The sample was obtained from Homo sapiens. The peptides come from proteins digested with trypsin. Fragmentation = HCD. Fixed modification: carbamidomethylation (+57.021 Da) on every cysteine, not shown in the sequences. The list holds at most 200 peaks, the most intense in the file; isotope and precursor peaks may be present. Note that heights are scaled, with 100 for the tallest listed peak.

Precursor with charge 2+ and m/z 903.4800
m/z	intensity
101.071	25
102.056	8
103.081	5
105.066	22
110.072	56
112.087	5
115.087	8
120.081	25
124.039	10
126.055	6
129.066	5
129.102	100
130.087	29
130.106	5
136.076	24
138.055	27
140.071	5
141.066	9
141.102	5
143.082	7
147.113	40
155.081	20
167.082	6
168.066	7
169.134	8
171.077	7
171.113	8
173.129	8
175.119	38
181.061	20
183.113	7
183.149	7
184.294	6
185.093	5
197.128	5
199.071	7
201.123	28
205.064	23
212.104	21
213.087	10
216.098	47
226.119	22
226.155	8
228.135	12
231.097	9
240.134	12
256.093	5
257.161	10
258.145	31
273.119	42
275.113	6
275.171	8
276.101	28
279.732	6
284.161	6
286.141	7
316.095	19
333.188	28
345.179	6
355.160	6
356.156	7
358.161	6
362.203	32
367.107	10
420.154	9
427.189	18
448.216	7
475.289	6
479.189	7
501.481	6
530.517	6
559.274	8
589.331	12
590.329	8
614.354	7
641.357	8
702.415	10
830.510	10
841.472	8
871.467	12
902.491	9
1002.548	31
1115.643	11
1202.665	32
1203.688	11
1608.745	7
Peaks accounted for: {"147.113": "y1", "275.171": "y2", "362.203": "y3", "475.289": "y4", "589.331": "y5", "702.415": "y6", "830.510": "y7", "1115.643": "y10", "1202.665": "y11", "216.098": "b2", "273.119": "b3", "420.154": "b4", "129.102": "y1-H2O", "130.087": "y1-NH3", "257.161": "y2-H2O", "258.145": "y2-NH3", "345.179": "y3-NH3", "199.071": "b2-NH3", "256.093": "b3-NH3", "356.156": "b4-CH4SO", "276.101": "internal GM(+15.99)A", "286.141": "internal LGD", "101.071": "imm(Q)", "130.106": "y1-H2O isotope", "590.329": "y5 isotope"}
Proposed sequence: SQGM(+15.99)ALSLGDKINLSQK
Confidence: firm
Mods: oxidation on M4; Precursor neutral mass: 1804.945 Da